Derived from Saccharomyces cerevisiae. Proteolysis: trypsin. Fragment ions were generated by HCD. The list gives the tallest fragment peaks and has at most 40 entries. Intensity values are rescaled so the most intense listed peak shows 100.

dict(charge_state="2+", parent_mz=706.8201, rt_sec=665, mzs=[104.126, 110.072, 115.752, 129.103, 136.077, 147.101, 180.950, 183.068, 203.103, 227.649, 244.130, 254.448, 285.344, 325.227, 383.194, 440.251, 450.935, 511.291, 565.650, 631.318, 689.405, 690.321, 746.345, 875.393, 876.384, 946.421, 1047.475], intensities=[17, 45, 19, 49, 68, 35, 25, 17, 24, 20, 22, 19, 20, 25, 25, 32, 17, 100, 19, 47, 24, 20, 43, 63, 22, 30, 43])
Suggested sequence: TTYTAEDGEAGAAR, probability 0.90
Modified residues: none
Formula: C57H89N17O25
Mass error: +2.9 ppm
Cleavages seen: 6 of 13
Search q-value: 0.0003
Source protein: GTPase MTG2, mitochondrial (MTG2, P38860)
Organism: Saccharomyces cerevisiae
Order not shown by the fragments: G8-R14
What each peak is: {"imm Y": 136.08, "b2": 203.10, "y7": 631.32, "y8": 746.35, "y9": 875.39, "y10": 946.42, "y11": 1047.48}